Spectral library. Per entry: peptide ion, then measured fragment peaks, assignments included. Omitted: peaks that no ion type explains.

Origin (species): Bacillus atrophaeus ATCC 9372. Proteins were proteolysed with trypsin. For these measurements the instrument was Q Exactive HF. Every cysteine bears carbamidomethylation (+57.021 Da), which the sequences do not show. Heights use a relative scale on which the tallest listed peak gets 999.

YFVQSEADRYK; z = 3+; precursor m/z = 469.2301
(120.081 m/z, 341) immonium F
(129.102 m/z, 193) y1-H2O
(130.086 m/z, 88) y1-NH3
(136.076 m/z, 999) immonium Y
(147.112 m/z, 133) y1
(228.134 m/z, 119) internal-VQ
(283.144 m/z, 320) a2
(311.138 m/z, 75) b2
(489.735 m/z, 74) y8-H2O(2+)
(490.228 m/z, 199) y8-NH3(2+)
(548.273 m/z, 121) y9(2+)
(621.809 m/z, 91) y10(2+)
(652.336 m/z, 97) y5
(868.412 m/z, 296) y7
Est. probability: 99%

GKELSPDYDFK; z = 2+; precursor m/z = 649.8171
(120.081 m/z, 104) immonium F
(129.102 m/z, 999) y1-H2O
(130.086 m/z, 126) y1-NH3
(147.113 m/z, 234) y1
(169.097 m/z, 120) b2-NH3
(186.124 m/z, 525) b2
(213.086 m/z, 53) internal-PD
(294.180 m/z, 358) y2
(297.155 m/z, 165) b3-H2O
(315.164 m/z, 181) b3
(428.252 m/z, 85) b4
(491.179 m/z, 197) internal-PDYD
(572.270 m/z, 211) y4
(784.345 m/z, 480) y6
(871.377 m/z, 417) y7
(984.459 m/z, 246) y8
(1005.447 m/z, 73) b9
(1095.482 m/z, 120) y9-H2O
(1113.499 m/z, 243) y9
Est. probability: 99%

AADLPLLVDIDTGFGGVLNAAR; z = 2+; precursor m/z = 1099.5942
(175.118 m/z, 248) y1
(183.149 m/z, 156) internal-LP-CO
(187.107 m/z, 359) internal-VD-CO
(211.144 m/z, 290) internal-LP
(215.102 m/z, 227) internal-VD
(258.108 m/z, 559) b3
(324.227 m/z, 308) internal-LPL
(439.256 m/z, 150) internal-DLPL
(468.245 m/z, 176) b5
(538.324 m/z, 240) internal-PLLVD
(581.328 m/z, 241) b6
(757.433 m/z, 252) y8
(904.502 m/z, 137) y9
(961.518 m/z, 308) y10
(1062.568 m/z, 464) y11
(1177.594 m/z, 572) y12
(1290.677 m/z, 403) y13
(1405.703 m/z, 999) y14
(1504.773 m/z, 695) y15
(1600.816 m/z, 376) y16-NH3
(1617.854 m/z, 295) y16
(1828.006 m/z, 360) y18
Est. probability: 99%

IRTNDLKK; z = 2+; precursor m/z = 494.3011
(84.081 m/z, 442) immonium K-NH3
(86.097 m/z, 117) immonium L/I
(129.102 m/z, 999) y1-H2O
(130.086 m/z, 170) y1-NH3
(147.113 m/z, 351) y1
(275.207 m/z, 41) y2
(388.294 m/z, 65) y3
(485.293 m/z, 79) b4
(600.309 m/z, 532) b5
(713.402 m/z, 214) b6
(841.485 m/z, 131) b7
Est. probability: 99%